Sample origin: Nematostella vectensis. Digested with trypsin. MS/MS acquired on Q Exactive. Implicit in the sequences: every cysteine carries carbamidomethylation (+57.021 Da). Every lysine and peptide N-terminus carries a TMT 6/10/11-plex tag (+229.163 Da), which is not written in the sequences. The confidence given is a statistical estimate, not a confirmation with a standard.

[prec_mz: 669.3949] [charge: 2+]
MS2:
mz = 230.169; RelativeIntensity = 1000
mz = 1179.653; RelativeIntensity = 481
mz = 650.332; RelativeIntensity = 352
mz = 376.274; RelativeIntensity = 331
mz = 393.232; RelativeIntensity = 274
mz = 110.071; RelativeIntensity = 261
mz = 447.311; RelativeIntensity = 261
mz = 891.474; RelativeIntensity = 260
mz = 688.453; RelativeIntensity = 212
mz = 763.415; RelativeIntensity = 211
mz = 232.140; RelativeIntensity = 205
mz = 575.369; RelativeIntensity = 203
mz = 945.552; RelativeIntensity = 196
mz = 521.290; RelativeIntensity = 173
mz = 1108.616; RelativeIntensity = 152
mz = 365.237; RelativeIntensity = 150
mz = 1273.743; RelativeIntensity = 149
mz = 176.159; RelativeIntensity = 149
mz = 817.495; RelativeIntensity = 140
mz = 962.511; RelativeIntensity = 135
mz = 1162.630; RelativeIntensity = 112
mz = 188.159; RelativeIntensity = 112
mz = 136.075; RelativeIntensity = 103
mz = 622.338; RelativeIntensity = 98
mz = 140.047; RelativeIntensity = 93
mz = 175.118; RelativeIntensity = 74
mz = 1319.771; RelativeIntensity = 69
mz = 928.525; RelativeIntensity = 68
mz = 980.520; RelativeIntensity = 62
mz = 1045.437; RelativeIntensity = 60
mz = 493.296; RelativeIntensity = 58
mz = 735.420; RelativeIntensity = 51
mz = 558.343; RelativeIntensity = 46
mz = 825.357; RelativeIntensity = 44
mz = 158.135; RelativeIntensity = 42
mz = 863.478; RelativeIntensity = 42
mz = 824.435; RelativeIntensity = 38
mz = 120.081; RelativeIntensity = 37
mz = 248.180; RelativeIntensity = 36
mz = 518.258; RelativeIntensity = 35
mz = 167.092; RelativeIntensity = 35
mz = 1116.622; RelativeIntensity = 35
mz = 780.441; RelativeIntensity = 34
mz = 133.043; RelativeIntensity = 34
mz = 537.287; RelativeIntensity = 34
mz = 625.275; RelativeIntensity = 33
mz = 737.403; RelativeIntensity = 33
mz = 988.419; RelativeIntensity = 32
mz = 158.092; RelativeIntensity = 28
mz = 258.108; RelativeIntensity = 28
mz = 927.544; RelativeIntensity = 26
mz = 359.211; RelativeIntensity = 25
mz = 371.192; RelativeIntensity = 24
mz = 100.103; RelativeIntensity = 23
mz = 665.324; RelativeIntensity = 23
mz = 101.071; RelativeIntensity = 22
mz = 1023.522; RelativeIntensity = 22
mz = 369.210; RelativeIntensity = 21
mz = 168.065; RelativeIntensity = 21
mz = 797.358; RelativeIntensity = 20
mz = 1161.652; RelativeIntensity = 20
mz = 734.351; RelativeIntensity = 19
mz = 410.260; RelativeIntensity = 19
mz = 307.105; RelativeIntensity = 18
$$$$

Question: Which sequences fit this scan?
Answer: YQELQAK
Probability correct: 0.99

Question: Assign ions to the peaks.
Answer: 101.071: imm Q; 136.075: imm Y; 230.169: cleaved tag; 258.108: int QE; 365.237: a1; 371.192: int QEL; 376.274: y1; 393.232: b1; 447.311: y2; 493.296: a2; 521.290: b2; 558.343: y3-NH3; 575.369: y3; 622.338: a3; 650.332: b3; 688.453: y4; 735.420: a4; 763.415: b4; 817.495: y5; 863.478: a5; 891.474: b5; 927.544: y6-H2O; 928.525: y6-NH3; 945.552: y6; 962.511: b6

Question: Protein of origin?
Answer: Cilia- and flagella-associated protein 57 (NEMVEDRAFT_v1g213283, A7SJM7), residues 747 to 753.

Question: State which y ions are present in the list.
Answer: y1, y2, y3, y4, y5 and y6.